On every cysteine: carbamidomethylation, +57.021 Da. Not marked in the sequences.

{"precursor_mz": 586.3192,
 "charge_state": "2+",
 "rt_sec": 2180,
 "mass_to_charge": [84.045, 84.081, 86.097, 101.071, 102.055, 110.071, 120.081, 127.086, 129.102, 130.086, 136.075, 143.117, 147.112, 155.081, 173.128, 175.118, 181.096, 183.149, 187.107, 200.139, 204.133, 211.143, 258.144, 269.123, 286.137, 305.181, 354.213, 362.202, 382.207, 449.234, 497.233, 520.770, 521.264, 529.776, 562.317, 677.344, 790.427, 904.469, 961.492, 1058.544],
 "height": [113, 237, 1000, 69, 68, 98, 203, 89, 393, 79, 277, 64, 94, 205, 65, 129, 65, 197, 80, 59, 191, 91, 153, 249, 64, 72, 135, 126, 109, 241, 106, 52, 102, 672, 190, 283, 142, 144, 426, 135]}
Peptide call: none found

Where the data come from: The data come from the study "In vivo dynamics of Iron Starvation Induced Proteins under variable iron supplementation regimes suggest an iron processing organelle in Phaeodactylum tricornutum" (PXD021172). Species of origin: Phaeodactylum tricornutum. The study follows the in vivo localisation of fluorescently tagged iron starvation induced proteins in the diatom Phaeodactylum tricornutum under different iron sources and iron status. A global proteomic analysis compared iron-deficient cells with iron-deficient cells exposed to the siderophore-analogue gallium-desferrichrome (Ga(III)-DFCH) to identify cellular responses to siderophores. Recorded for this sample: material: cells. For digestion, trypsin was used. Analysis was carried out on Q Exactive Plus.